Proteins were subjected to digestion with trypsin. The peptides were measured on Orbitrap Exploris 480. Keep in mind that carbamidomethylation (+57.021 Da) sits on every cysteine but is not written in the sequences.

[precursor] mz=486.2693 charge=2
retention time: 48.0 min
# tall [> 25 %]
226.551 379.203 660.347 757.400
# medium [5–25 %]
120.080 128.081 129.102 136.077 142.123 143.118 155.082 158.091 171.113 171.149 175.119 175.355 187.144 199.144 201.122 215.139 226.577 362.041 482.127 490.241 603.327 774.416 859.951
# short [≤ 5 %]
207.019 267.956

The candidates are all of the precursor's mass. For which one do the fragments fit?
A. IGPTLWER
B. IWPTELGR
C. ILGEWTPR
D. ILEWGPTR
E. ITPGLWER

ITPGLWER, candidate E. Matches among the b and y ions: 4 for A, 1 for B, 1 for C, 1 for D and 7 for E.

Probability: 99%
Matched peaks: y6 757.400; y6^2 379.203; y5 660.347; b2 215.139; a2 187.144; y1 175.119; internal PG 155.082; y4 603.327; y3 490.241; internal GL-CO 143.118; y1-NH3 158.091; internal GL 171.113